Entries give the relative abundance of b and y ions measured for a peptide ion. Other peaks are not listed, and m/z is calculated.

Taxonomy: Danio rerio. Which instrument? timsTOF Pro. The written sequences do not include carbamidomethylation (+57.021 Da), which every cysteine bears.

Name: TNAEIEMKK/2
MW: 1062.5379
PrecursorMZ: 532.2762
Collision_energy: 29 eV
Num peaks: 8
275.208 45 y(2)
406.248 67 y(3)
416.178 35 b(4)
535.291 40 y(4)
648.375 67 y(5)
777.417 18 y(6)
848.455 100 y(7)
962.498 35 y(8)

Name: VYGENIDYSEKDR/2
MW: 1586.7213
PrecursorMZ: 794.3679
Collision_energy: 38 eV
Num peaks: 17
263.139 88 b(2)
290.146 63 y(2)
320.160 95 b(3)
418.241 61 y(3)
449.203 15 b(4)
547.283 68 y(4)
563.246 61 b(5)
634.315 100 y(5)
676.330 92 b(6)
791.357 15 b(7)
797.379 92 y(6)
912.406 86 y(7)
954.420 39 b(8)
1025.490 81 y(8)
1139.533 36 y(9)
1268.575 53 y(10)
1325.597 20 y(11)

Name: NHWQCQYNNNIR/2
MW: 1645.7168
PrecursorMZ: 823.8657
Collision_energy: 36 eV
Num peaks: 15
252.109 57 b(2)
288.203 27 y(2)
402.246 30 y(3)
438.188 100 b(3)
516.289 68 y(4)
566.247 27 b(4)
630.332 32 y(5)
726.278 30 b(5)
793.395 43 y(6)
854.336 17 b(6)
921.454 8 y(7)
1017.400 18 b(7)
1081.484 17 y(8)
1131.443 8 b(8)
1209.543 6 y(9)

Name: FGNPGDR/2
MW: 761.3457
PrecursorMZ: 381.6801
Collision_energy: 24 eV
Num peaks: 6
290.146 51 y(2)
319.140 41 b(3)
416.193 44 b(4)
444.220 100 y(4)
558.263 30 y(5)
615.284 29 y(6)

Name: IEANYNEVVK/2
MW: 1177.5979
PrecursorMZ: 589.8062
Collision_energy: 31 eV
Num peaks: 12
243.134 68 b(2)
246.181 46 y(2)
314.171 51 b(3)
345.250 62 y(3)
428.214 63 b(4)
474.292 51 y(4)
588.335 15 y(5)
591.277 100 b(5)
751.398 63 y(6)
865.441 17 y(7)
936.479 40 y(8)
1065.521 49 y(9)

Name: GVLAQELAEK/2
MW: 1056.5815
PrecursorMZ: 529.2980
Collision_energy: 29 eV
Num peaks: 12
270.181 19 b(3)
276.155 17 y(2)
341.218 14 b(4)
347.193 38 y(3)
460.277 41 y(4)
589.319 42 y(5)
598.320 13 b(6)
711.404 6 b(7)
717.378 83 y(6)
782.441 3 b(8)
788.415 100 y(7)
901.499 53 y(8)